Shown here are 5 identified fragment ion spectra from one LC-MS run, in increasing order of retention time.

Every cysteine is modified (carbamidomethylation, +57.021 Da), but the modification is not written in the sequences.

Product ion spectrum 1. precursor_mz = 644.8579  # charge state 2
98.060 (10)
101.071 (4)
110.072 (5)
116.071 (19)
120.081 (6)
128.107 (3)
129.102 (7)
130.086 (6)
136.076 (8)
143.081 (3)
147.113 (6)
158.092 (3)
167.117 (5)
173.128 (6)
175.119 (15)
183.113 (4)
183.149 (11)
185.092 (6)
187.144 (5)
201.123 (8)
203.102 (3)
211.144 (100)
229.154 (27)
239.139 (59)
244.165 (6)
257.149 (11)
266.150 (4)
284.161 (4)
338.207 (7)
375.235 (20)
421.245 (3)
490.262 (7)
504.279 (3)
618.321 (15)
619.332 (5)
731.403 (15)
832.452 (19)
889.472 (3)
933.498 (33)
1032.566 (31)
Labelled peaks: 101.071 (immonium Q); 116.071 (a1); 158.092 (y1-17); 173.128 (internal VT-28); 175.119 (y1); 183.113 (internal VT-18); 185.092 (internal TT-18); 201.123 (internal VT); 203.102 (internal TT); 229.154 (a2); 239.139 (b2-18); 257.149 (b2); 338.207 (b3-18); 375.235 (y3); 490.262 (y4); 618.321 (y5); 731.403 (y6); 832.452 (y7); 933.498 (y8); 1032.566 (y9)
Call: (ac)-TIVTTLQDSIR - almost certain

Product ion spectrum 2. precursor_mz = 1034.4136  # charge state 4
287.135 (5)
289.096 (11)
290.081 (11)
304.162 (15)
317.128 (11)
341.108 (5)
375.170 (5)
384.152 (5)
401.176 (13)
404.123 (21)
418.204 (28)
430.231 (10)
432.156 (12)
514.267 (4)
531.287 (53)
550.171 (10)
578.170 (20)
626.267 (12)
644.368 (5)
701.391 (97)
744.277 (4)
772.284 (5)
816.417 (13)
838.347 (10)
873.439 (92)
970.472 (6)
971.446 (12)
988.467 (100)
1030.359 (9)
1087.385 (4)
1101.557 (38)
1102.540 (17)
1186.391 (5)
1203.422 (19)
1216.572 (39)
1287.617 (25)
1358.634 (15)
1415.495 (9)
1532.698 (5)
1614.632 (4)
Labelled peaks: 287.135 (y2-17); 290.081 (a2); 304.162 (y2); 401.176 (y3-17); 404.123 (a3); 418.204 (y3); 514.267 (y4-17); 531.287 (y4); 626.267 (internal PYNHN); 644.368 (y5); 701.391 (y6); 816.417 (y7); 873.439 (y8); 970.472 (y9-18); 971.446 (y9-17); 988.467 (y9); 1101.557 (y10); 1216.572 (y11); 1287.617 (y12); 1358.634 (y13); 1415.495 (b25-18^2)
Call: (ac)-CDNCPYNHNPDQADTDNNGEGDACAADIDGDGILNER - highly likely

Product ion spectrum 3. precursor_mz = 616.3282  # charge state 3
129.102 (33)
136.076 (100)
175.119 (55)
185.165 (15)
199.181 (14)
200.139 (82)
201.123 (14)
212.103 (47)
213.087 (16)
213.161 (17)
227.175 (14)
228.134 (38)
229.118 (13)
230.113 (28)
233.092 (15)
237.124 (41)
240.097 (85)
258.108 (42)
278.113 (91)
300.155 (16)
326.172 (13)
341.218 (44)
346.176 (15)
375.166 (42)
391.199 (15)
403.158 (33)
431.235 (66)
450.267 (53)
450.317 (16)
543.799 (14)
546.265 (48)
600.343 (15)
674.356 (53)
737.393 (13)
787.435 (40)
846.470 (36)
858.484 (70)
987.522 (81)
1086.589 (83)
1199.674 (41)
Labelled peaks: 136.076 (immonium Y); 175.119 (y1); 185.165 (internal VI-28); 201.123 (internal VE-28); 213.161 (internal VI); 229.118 (internal VE); 278.113 (internal YN); 300.155 (internal VEA); 431.235 (y3); 543.799 (y9^2); 546.265 (y4); 600.343 (y10^2); 674.356 (y5); 787.435 (y6); 858.484 (y7); 987.522 (y8); 1086.589 (y9); 1199.674 (y10)
Call: (ac)-GATYNVIVEALKDQQR - almost certain

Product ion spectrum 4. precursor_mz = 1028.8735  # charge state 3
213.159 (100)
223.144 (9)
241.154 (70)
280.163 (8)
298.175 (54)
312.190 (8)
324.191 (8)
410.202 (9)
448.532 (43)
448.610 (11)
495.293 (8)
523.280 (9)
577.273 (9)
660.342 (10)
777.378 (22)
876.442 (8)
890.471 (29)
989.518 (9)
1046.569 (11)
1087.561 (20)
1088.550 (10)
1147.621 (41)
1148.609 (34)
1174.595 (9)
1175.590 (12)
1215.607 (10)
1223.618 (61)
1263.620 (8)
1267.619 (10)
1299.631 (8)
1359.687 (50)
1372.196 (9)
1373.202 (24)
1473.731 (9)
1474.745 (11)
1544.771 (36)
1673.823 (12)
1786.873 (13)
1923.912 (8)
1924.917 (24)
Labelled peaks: 213.159 (a2); 223.144 (b2-18); 241.154 (b2); 280.163 (internal VTP-18); 298.175 (internal VTP); 312.190 (internal TPL); 324.191 (b3-18); 410.202 (internal PPTN); 577.273 (y4); 660.342 (internal PPTNLH); 777.378 (y6); 890.471 (y7); 1046.569 (y9); 1147.621 (y10); 1223.618 (y22^2); 1359.687 (y12); 1372.196 (y25^2); 1473.731 (y13); 1474.745 (y13 iso1); 1544.771 (y14); 1673.823 (y15); 1786.873 (y16)
Call: (ac)-VVTPLSPPTNLHLEANPDTGVLTVSWER - highly likely

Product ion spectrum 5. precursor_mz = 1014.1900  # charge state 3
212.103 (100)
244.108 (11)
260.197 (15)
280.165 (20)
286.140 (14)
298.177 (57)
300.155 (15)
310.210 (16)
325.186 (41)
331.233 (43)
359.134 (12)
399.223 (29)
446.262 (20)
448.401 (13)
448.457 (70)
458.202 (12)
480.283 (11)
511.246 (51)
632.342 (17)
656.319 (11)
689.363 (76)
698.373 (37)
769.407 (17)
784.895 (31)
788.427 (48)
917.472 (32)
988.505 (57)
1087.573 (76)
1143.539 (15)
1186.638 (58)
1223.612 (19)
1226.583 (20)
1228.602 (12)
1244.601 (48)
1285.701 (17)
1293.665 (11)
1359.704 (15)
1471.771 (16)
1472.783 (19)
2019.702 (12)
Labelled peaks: 212.103 (internal PN); 244.108 (internal GW); 260.197 (y2); 280.165 (b3-18); 286.140 (internal GEV); 298.177 (b3); 300.155 (internal LGE); 310.210 (internal PVL); 325.186 (internal PNL); 331.233 (y3); 359.134 (internal GWD); 399.223 (internal LGEV); 446.262 (y4); 458.202 (internal VGWD); 480.283 (b5-18); 511.246 (internal PNLGE); 632.342 (y5); 689.363 (y6); 698.373 (b7); 769.407 (b8); 788.427 (y7); 917.472 (y8); 988.505 (y9); 1087.573 (y10); 1143.539 (b12); 1186.638 (y11); 1226.583 (b13-18); 1244.601 (b13); 1285.701 (y12); 1471.771 (y14); 1472.783 (y14 iso1)
Call: TPVLSAEASTGETPNLGEVVVAEVGWDALK with an M+1 precursor - highly likely

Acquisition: Sampled organism(s): Homo sapiens. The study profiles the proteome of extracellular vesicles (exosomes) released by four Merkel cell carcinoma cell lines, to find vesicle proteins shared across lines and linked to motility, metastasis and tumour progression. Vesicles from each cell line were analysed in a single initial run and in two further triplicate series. Sample details: health: Merkel cell carcinoma; material: extracellular vesicles (exosomes) from cell culture; strain: MCC13. Proteolytic enzyme: trypsin. Fragmentation technique: HCD.